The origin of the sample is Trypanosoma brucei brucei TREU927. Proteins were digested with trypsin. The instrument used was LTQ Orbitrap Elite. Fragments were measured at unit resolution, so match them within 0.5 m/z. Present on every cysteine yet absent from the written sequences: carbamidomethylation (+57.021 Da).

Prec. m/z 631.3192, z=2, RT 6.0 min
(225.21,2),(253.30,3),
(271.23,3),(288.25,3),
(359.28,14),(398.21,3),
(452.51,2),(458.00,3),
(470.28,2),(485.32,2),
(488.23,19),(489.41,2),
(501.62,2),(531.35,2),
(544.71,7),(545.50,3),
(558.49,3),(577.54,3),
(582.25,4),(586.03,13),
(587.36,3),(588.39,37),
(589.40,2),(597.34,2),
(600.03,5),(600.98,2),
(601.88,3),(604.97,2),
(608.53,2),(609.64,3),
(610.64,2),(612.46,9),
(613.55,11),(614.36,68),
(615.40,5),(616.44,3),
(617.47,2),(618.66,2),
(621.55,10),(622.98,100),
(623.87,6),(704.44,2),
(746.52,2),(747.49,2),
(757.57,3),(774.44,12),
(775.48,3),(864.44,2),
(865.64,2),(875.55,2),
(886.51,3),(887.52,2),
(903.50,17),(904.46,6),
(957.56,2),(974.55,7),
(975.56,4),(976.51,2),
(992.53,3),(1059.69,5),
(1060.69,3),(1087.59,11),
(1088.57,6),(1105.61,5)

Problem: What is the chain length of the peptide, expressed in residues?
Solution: 10 residues in total.

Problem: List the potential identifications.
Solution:
#1 RLQCSEEALR, 99%

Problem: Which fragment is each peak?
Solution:
253.30,b2-17
271.23,y2-17
288.25,y2
359.28,y3
398.21,b3
558.49,b4
704.44,y6
774.44,b6
775.48,b6 iso1
864.44,y7
886.51,b7-17
887.52,b7-17 iso1
903.50,b7
904.46,b7 iso1
992.53,y8
1087.59,b9
1105.61,y9

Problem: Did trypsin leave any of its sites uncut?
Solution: 1, namely after R1.

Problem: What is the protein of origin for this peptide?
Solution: LysM domain-containing protein (Tb05.45E22.300, Q57Z45), residues 630 to 639.